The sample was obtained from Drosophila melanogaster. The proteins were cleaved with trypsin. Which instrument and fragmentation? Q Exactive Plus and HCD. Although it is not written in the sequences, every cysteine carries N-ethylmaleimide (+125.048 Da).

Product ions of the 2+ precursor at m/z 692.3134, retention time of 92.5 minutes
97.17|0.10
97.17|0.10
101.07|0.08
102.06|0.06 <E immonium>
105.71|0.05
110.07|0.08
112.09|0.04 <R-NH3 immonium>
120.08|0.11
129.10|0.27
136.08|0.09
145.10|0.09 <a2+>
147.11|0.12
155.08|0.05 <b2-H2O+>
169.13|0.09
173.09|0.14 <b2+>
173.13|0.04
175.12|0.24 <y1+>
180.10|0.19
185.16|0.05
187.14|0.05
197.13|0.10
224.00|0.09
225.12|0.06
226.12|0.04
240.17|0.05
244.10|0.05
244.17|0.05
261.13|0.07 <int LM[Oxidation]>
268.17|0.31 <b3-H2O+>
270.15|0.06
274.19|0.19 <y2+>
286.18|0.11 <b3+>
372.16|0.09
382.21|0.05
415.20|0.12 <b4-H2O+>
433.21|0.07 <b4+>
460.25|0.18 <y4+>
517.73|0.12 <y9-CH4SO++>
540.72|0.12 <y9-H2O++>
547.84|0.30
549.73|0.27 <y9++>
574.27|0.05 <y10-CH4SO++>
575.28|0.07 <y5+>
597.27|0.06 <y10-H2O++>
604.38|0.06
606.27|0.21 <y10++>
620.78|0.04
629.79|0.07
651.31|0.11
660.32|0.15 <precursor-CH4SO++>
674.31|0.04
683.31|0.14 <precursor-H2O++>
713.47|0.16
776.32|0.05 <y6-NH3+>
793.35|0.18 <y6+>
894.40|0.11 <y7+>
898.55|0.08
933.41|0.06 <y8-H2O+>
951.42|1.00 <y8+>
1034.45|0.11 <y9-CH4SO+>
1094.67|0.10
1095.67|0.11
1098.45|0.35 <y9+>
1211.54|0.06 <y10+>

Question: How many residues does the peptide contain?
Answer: Residues: 12.

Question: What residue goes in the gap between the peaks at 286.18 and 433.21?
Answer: The gap amounts to 147.03; the matching residue is methionine (M) with oxidation at residue mass 147.04.

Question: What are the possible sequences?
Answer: ATLM[Oxidation]GTW[Dioxidation]DGEVR (very likely, 90%)